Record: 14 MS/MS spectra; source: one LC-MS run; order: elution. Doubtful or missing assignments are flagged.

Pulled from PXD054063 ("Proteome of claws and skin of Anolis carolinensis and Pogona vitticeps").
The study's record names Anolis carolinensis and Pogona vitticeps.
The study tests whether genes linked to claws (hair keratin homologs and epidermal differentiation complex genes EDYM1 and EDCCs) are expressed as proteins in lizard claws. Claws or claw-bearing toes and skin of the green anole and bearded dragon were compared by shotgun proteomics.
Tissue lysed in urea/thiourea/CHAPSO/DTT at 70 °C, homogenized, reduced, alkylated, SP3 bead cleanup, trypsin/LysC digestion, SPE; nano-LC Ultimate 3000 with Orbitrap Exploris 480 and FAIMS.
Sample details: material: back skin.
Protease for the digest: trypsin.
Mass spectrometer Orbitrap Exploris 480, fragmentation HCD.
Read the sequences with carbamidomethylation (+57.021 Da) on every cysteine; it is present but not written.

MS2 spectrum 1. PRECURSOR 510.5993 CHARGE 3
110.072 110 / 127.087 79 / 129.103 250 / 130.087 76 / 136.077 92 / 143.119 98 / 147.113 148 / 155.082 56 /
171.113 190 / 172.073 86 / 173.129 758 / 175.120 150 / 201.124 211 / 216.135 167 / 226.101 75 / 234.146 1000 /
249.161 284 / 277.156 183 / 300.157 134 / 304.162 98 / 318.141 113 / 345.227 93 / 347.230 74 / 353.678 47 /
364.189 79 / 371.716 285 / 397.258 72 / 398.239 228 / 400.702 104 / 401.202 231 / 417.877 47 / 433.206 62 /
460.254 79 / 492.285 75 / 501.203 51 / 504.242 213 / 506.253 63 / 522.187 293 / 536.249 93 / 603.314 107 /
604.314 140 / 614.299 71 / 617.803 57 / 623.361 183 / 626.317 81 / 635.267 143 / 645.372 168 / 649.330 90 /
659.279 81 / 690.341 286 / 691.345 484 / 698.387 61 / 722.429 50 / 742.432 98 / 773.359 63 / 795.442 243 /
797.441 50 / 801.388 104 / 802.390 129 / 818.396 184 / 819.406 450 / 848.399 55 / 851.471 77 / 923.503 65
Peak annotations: y1 147.113, y3 397.258, y6 698.387, y7 795.442, b4 522.187, b5^2 318.141, y1-H2O 129.103, y1-NH3 130.087, Imm-H 110.072
Call: SHCHIVPDSVHIK picked at isotope +1 (90%)
Modifications: only the fixed ones | Monoisotopic mass: 1527.7616 Da

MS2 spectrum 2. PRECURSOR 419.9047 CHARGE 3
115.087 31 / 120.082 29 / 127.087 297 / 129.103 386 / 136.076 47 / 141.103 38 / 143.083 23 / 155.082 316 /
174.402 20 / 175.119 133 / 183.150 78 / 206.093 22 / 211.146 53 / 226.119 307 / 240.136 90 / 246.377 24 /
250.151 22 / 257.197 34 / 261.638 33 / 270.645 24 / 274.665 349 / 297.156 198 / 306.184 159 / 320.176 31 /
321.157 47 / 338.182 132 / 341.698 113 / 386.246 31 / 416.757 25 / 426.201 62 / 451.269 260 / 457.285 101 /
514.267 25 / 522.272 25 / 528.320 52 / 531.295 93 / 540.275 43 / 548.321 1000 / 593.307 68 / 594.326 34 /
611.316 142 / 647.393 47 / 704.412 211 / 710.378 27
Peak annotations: y1 175.119, y2 338.182, y3 451.269, y4 548.321, y4^2 274.665, y5 647.393, y6 704.412, y7^2 416.757, b2 155.082, b3 226.119, b4 297.156, b5 426.201, b7 611.316, b8 710.378, y2-H2O 320.176, y2-NH3 321.157, y4-NH3 531.295, b7-H2O 593.307, a2 127.087, int(AA-CO) 115.087, int(AA) 143.083, int(PL-CO) 183.150, int(PL) 211.146, Imm-Y 136.076
Call: (+26.02)-AGAAEKGVPLYR (90%)
Modifications: an acetaldehyde adduct on the N-terminus | Monoisotopic mass: 1256.6877 Da

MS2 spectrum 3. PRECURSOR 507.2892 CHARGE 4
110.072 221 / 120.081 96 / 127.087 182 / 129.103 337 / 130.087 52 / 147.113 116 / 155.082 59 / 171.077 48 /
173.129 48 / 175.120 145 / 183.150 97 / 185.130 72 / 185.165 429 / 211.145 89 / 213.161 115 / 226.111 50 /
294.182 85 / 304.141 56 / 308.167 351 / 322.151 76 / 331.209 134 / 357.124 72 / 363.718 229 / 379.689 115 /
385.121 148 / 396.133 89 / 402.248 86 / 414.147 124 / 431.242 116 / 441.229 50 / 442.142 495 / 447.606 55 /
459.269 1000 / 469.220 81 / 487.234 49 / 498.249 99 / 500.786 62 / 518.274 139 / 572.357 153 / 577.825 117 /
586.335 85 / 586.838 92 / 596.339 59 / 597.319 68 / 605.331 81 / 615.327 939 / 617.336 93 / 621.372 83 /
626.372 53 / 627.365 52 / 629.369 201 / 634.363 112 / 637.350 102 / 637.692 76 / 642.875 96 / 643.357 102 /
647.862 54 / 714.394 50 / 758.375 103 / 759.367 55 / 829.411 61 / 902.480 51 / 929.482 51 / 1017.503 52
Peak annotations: y1 147.113, y2 294.182, y3 431.242, y4 518.274, y5 615.327, y5^2 308.167, y6 714.394, y8 902.480, y9 1017.503, y15^3 605.331, b2 213.161, y1-H2O 129.103, y1-NH3 130.087, y5-H2O 597.319, a2 185.165, int(PSH-H2O) 304.141, int(PSH) 322.151, int(PSHF) 469.220, Imm-H 110.072, Imm-F 120.081
Call: VLK(+43.01)MRPLKDSTVPSHFK (50%); VLKMRPLK(+43.01)DSTVPSHFK (30%)
The fragments leave the site open.

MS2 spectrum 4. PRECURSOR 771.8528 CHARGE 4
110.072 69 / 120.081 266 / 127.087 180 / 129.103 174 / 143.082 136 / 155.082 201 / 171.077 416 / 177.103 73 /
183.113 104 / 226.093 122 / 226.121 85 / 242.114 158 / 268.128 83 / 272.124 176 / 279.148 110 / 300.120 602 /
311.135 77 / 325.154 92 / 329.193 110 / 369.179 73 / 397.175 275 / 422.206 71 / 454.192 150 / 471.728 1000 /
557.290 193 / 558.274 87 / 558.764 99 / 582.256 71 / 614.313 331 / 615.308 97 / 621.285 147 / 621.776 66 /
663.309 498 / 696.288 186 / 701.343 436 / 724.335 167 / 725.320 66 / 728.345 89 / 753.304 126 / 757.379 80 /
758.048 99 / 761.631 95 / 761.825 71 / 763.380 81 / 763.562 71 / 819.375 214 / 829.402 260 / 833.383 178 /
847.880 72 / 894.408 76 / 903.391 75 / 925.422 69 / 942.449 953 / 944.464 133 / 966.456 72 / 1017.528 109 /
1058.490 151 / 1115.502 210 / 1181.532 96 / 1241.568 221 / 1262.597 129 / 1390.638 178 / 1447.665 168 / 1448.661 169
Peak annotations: y3 329.193, y5 557.290, y5^2 279.148, y6 614.313, y7 701.343, y9 829.402, y10 942.449, y10^2 471.728, y13 1241.568, y13^2 621.285, y17^2 819.375, y18^2 847.880, b2 155.082, b3 268.128, b4 325.154, b5 422.206, b8 663.309, b10 833.383, b12 1058.490, b13 1115.502, b14 1262.597, b15 1390.638, b16 1447.665, y10-NH3 925.422, y16-H2O^2 761.825, y19-NH3^2 903.391, a2 127.087, int(P(+15.99)G-CO) 143.082, int(P(+15.99)G) 171.077, int(PQ) 226.121, int(P(+15.99)GA) 242.114, int(P(+15.99)GE) 300.120, int(PP(+15.99)GE) 397.175, Imm-F 120.081, b16 13C 1448.661
Call: GPP(+15.99)GPP(+15.99)GAP(+15.99)GPQGFQGPP(+15.99)GEP(+15.99)GEP(+15.99)GASGPMGPR (70%)

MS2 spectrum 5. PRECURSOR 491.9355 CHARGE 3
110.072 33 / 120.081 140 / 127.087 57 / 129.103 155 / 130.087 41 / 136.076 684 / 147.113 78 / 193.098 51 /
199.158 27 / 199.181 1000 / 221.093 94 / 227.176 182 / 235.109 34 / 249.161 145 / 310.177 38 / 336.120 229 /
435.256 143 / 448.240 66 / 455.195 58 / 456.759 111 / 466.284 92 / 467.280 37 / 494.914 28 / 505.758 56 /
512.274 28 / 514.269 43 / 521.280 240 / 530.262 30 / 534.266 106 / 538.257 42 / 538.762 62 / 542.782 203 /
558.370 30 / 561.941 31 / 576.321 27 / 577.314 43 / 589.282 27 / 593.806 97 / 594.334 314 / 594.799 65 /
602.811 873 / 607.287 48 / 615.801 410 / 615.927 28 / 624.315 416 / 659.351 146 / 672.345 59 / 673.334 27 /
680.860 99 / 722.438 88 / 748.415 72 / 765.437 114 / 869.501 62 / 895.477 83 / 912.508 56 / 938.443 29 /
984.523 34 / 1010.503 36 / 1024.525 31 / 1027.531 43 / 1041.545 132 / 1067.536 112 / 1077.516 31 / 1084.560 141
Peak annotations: y1 147.113, y2 310.177, y3 466.284, y4 594.334, y5 765.437, y6 912.508, y6^2 456.759, y7 1027.531, y7^2 514.269, y8 1084.560, y8^2 542.782, y9^2 624.315, y10^2 680.860, b2 227.176, y1-H2O 129.103, y1-NH3 130.087, y4-NH3 577.314, y5-NH3 748.415, y6-NH3 895.477, y6-NH3^2 448.240, y7-NH3 1010.503, y7-NH3^2 505.758, y8-NH3 1067.536, y8-NH3^2 534.266, y9-NH3^2 615.801, y10-NH3^2 672.345, a2 199.181, int(YG-CO) 193.098, int(YG) 221.093, int(YGD) 336.120, Imm-F 120.081, Imm-Y 136.076
Call: IIYGDFK(+43.01)QRYK (90%)
Modifications: carbamylation on K7 | Monoisotopic mass: 1472.7776 Da

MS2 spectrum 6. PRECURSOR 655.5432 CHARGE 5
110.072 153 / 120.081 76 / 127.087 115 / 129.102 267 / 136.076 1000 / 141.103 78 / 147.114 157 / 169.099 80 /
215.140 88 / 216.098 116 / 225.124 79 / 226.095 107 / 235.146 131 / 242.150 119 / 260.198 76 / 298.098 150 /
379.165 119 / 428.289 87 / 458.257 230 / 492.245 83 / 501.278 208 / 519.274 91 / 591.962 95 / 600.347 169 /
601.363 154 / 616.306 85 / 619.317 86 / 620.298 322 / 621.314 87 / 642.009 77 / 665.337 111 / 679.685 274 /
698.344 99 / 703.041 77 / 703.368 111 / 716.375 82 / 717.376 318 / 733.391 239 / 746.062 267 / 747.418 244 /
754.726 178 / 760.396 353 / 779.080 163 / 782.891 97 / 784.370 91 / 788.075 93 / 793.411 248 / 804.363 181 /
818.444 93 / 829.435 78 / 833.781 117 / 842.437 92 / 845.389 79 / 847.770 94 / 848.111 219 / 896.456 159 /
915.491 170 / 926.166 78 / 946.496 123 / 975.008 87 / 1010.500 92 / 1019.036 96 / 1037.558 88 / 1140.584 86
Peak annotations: y1 147.114, y2 260.198, y4 428.289, y8 829.435, y10 1037.558, y10^2 519.274, y18^2 1019.036, y18^3 679.685, y19^3 717.376, y20^3 760.396, y21^3 793.411, y22^3 847.770, b2 242.150, b5 620.298, b6 733.391, b7 896.456, y1-H2O 129.102, y17-NH3^2 975.008, y18-NH3^2 1010.500, b2-NH3 225.124, b6-NH3 716.375, int(PA-CO) 141.103, int(PA) 169.099, int(QS) 216.098, int(SQY) 379.165, int(SQYL) 492.245, Imm-H 110.072, Imm-Y 136.076, y22^3 13C 848.111
Call: IQSQYLYVELATK(+43.01)ERPHHHAGDQTPALK (35%)

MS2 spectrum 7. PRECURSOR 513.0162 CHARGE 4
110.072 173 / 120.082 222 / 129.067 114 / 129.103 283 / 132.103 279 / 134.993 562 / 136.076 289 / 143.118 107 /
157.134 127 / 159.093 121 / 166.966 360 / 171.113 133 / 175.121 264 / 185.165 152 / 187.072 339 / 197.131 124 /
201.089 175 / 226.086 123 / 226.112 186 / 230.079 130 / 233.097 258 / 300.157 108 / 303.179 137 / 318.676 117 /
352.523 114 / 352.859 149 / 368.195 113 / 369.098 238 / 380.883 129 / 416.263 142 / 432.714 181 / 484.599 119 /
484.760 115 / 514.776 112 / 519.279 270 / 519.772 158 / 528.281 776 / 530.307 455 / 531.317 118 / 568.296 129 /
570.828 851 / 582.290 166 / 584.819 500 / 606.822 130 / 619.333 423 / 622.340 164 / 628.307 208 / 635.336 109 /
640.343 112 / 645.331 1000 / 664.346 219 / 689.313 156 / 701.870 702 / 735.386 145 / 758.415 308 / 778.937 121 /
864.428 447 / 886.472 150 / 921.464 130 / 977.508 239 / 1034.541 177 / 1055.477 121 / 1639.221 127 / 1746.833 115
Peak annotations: none made
Call: no peptide assigned

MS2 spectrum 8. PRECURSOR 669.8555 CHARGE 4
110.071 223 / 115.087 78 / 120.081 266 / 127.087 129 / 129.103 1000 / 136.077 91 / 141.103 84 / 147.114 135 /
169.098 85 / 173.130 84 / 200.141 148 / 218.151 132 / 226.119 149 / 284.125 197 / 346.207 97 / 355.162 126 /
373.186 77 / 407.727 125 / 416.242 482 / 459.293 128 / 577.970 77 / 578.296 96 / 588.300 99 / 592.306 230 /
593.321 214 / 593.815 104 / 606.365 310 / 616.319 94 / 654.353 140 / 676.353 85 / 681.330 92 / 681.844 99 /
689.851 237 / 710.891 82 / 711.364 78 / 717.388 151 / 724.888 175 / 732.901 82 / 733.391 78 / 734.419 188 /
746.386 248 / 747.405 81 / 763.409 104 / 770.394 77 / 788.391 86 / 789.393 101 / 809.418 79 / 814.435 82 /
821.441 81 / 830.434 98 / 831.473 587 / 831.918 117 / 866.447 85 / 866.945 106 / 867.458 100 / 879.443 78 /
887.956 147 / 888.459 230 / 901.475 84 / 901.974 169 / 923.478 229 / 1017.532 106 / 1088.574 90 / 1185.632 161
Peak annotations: y1 147.114, y2 218.151, y3 346.207, y4 459.293, y5 606.365, y6 734.419, y7 831.473, y7^2 416.242, y9 1017.532, y10 1088.574, y11 1185.632, y11^2 593.321, b2 200.141, b7 770.394, b11^2 689.851, b12^2 746.386, b14^2 830.434, b15^2 887.956, b15^3 592.306, b16^2 923.478, y1-H2O 129.103, y6-NH3 717.388, y7-NH3 814.435, y7-NH3^2 407.727, b11-NH3^2 681.330, b14-H2O^2 821.441, b15-NH3^2 879.443, int(PA-CO) 141.103, int(PA) 169.098, int(PQ) 226.119, int(PAD) 284.125, int(PADA) 355.162, int(PQF) 373.186, Imm-H 110.071, Imm-F 120.081, Imm-Y 136.077, b15^2 13C 888.459
Call: AKNEDVIHK(+43.01)YHLPADAPQFIQAK (45%); AK(+43.01)NEDVIHKYHLPADAPQFIQAK (35%)
The fragments leave the site open.

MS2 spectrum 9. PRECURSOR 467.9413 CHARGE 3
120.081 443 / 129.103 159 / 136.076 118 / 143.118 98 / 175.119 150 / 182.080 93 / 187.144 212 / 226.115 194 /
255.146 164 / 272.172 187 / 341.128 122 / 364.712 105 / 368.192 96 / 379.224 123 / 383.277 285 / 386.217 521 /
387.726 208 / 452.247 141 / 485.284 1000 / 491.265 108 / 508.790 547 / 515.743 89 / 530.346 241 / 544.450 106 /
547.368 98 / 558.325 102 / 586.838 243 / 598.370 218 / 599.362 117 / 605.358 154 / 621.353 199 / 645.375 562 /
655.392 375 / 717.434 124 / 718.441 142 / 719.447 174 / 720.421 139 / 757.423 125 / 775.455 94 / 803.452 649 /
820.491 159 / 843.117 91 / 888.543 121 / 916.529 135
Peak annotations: y1 175.119, y2 272.172, y3 386.217, y4 485.284, y5 598.370, y6 655.392, b3 383.277, b4 530.346, b5 645.375, b7 803.452, b8 916.529, y2-NH3 255.146, b6-H2O^2 364.712, a7 775.455, Imm-F 120.081
Call: RILFDTGLVNPR picked at isotope +1 (99%)
Modifications: none | Monoisotopic mass: 1399.7936 Da

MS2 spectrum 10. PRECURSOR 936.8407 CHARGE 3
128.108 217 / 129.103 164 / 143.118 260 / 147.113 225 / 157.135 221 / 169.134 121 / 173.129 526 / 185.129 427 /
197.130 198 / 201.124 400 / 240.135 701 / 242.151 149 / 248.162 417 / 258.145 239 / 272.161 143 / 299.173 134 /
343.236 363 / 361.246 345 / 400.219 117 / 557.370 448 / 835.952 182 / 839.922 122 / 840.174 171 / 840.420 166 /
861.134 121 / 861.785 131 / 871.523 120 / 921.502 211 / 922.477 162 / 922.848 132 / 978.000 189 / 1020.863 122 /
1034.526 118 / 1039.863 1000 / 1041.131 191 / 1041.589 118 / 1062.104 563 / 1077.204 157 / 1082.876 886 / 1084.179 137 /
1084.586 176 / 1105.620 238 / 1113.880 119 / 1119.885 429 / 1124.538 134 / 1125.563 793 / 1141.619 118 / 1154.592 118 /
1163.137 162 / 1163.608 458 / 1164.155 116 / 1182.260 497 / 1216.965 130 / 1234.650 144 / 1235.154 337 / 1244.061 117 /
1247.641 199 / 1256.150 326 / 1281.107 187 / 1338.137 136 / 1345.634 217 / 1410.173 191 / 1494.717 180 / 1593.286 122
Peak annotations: y17^2 835.952, y18^2 921.502, y21^2 1062.104, y22^2 1105.620, y23^2 1163.137, y25^2 1256.150, b2 185.129, y11-NH3 1041.589, y23-NH3^2 1154.592, y25-NH3^2 1247.641, a2 157.135
Call: IALGEDSPAIK(+43.01)ENRVGGVQSLGGTGALR (35%)

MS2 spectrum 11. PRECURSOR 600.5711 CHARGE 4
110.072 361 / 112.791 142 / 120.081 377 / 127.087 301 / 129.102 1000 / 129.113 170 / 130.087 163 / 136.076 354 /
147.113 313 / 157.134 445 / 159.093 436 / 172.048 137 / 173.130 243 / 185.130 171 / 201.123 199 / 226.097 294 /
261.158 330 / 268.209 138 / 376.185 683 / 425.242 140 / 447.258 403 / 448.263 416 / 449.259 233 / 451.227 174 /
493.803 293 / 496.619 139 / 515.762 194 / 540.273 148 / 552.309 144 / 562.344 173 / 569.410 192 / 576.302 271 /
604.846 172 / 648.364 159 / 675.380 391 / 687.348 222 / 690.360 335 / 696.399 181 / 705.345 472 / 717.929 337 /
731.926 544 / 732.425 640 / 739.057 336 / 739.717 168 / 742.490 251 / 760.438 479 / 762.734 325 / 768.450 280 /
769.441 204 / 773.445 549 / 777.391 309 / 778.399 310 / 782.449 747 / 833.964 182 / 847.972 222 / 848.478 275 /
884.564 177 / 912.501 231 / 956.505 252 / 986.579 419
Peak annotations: y1 147.113, y3 261.158, y4 376.185, y6 576.302, y7 705.345, y20^3 739.057, y21^3 762.734, b2 185.130, b12^2 696.399, b13^2 731.926, b14^2 782.449, b15^2 847.972, b16^2 912.501, y1-H2O 129.102, y1-NH3 130.087, b14-H2O^2 773.445, a2 157.134, Imm-R 129.113, b13^2 13C 732.425, b15^2 13C 848.478
Call: LADLVERDRLPLATMESIN(+0.98)GGK (90%)
Modifications: deamidation on N19 | Monoisotopic mass: 2398.2526 Da

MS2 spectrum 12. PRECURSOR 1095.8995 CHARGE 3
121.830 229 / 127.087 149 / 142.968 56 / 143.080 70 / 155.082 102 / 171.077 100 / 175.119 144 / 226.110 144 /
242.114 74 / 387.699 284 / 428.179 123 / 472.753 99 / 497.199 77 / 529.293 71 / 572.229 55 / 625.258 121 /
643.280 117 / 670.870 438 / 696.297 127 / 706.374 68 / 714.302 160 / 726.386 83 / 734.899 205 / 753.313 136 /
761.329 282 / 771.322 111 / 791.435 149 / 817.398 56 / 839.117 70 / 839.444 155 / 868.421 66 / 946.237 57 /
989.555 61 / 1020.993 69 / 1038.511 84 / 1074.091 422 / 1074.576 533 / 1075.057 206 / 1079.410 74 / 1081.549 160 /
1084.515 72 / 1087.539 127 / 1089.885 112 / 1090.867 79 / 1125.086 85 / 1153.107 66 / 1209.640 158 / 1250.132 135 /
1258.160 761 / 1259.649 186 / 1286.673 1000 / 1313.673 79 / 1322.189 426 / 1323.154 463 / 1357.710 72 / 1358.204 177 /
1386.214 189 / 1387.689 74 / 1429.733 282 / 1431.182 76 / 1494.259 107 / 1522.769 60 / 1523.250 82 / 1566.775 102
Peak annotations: y1 175.119, y7^2 387.699, y9^2 472.753, y10^2 529.293, y13^2 670.870, y14^2 706.374, y15^2 734.899, y16^2 791.435, y22^2 1074.091, y24^2 1153.107, y25^2 1209.640, y26^2 1258.160, y27^2 1286.673, y28^2 1322.189, y29^2 1357.710, y30^2 1386.214, y31^2 1429.733, y32^2 1494.259, y33^2 1522.769, b2 155.082, b3 242.114, b5 428.179, b7 572.229, b8 643.280, b9 714.302, b10 771.322, y15-NH3^2 726.386, y28-NH3^2 1313.673, b6-H2O 497.199, b8-H2O 625.258, b9-H2O 696.297, b10-H2O 753.313, a2 127.087, prec-H2O^3 1089.885, int(AA) 143.080, int(P(+15.99)G) 171.077, y29^2 13C 1358.204
Call: GPSGESGAAGPP(+15.99)GTP(+15.99)GPQGILGAP(+15.99)GILGLP(+15.99)GSRGER (60%); GPSGESGAAGPP(+15.99)GTP(+15.99)GPQGLLGAP(+15.99)GILGLP(+15.99)GSRGER (15%)
These differ only by I and L, which have the same mass.

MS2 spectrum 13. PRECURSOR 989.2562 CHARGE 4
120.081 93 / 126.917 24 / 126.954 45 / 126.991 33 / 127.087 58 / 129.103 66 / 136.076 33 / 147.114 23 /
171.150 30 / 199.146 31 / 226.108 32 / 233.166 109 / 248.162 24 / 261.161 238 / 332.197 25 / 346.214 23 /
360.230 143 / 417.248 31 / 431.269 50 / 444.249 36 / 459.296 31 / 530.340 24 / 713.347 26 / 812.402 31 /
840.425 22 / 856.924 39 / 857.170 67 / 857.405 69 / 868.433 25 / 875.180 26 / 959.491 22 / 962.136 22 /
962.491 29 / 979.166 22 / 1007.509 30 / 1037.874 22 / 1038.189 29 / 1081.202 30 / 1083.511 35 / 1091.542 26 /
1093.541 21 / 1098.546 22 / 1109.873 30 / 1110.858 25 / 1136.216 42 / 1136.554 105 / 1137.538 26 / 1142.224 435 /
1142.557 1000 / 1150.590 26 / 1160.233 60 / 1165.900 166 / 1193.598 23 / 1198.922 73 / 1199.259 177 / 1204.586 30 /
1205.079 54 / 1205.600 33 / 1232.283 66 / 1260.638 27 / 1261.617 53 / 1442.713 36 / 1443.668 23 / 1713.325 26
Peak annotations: y1 147.114, y2 248.162, y6 713.347, y10 1260.638, y13^2 812.402, y24^2 1442.713, y24^3 962.136, y28^3 1109.873, y29^3 1142.224, y30^3 1165.900, y31^3 1198.922, b2 261.161, b3 360.230, b4 459.296, b5 530.340, b28^3 1081.202, y1-H2O 129.103, a2 233.166, int(FVV) 346.214, int(FVVA) 417.248, Imm-F 120.081, Imm-Y 136.076, y29^3 13C 1142.557, y31^3 13C 1199.259
Call: LFVVAPSENIYEQGLREIANSPHELYRN(+0.98)NYSTTK (70%); LFVVAPSENIYEQGLREIANSPHELYRNN(+0.98)YSTTK (10%); LFVVAPSENIYEQGLREIANSPHELYRNNYSTTK picked at isotope +1 (5%)

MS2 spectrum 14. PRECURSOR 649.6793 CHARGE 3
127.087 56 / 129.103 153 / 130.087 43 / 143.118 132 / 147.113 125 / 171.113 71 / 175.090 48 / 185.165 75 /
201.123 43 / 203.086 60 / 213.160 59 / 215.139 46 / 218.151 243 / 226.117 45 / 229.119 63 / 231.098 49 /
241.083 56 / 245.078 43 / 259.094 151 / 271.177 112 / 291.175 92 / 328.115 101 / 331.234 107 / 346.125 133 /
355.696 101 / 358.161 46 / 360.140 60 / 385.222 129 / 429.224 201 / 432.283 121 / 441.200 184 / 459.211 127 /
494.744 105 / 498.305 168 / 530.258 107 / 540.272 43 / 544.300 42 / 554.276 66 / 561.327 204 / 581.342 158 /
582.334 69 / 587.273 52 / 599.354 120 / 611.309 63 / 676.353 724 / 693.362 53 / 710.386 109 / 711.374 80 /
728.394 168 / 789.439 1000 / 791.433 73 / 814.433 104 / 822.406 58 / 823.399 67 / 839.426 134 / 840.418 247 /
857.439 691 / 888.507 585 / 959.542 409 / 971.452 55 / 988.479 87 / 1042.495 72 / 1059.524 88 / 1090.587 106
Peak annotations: y1 147.113, y2 218.151, y3 331.234, y4 432.283, y5 561.327, y6 676.353, y7 789.439, y8 888.507, y9 959.542, y10 1090.587, b2 271.177, b3 385.222, b4 498.305, b5 599.354, b6 728.394, b7 857.439, b7^2 429.224, b8 988.479, b8^2 494.744, b9 1059.524, b9^2 530.258, y1-H2O 129.103, y1-NH3 130.087, y2-NH3 201.123, y5-NH3 544.300, b2-H2O^2 127.087, b5-H2O 581.342, b5-H2O^2 291.175, b6-H2O 710.386, b6-NH3 711.374, b6-H2O^2 355.696, b7-H2O 839.426, b7-NH3 840.418, b8-NH3 971.452, b9-NH3 1042.495, int(AV-CO) 143.118, int(AV) 171.113, int(MA-CO) 175.090, int(VL-CO) 185.165, int(MA) 203.086, int(VL) 213.160, int(LT) 215.139, int(LD) 229.119, int(TE) 231.098, int(EE-H2O) 241.083, int(DE) 245.078, int(EE) 259.094, int(DET-H2O) 328.115, int(DET) 346.125, int(LDE) 358.161, int(TEE) 360.140, int(LDET) 459.211
Call: (+43.01)-VKNLTEEMAVLDETIAK (80%)